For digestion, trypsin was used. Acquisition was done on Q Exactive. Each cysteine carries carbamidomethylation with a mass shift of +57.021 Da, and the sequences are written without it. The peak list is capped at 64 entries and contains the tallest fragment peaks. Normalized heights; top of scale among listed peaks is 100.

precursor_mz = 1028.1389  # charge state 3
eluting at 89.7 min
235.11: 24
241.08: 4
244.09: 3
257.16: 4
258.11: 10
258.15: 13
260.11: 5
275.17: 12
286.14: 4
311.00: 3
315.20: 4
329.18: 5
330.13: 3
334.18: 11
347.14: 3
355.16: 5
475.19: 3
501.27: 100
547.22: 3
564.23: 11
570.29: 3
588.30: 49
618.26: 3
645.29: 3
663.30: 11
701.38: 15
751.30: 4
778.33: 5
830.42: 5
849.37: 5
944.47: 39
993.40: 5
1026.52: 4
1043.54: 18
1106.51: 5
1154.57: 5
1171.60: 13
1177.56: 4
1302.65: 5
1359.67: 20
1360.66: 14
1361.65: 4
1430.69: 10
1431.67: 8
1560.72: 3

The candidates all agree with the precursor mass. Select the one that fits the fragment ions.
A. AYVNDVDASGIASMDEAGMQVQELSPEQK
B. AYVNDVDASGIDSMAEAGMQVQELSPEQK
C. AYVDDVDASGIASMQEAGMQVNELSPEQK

AYVDDVDASGIASMQEAGMQVNELSPEQK, labeled C.

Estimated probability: 99%
Annotation: y_4 at 501.27, y_5 at 588.30, y_8 at 944.47, b_2 at 235.11, y_12 at 1359.67, y_9 at 1043.54, y_6 at 701.38, y_10 at 1171.60, y_2-NH3 at 258.15, y_2 at 275.17, b_5 at 564.23, b_6 at 663.30, b_3 at 334.18, internal-QE at 258.11, y_13 at 1430.69, internal-MQ at 260.11, internal-PEQ at 355.16, b_11 at 1106.51, b_7 at 778.33, y_10-NH3 at 1154.57, b_10 at 993.40, y_7 at 830.42, b_8 at 849.37, y_11 at 1302.65, internal-ASGI at 329.18, y_5-NH3(2+) at 286.14, y_2-H2O at 257.16, b_12 at 1177.56, y_9-NH3 at 1026.52, b_6-H2O at 645.29, internal-NE at 244.09, y_5-H2O at 570.29, internal-SMQ at 347.14, internal-VDD at 330.13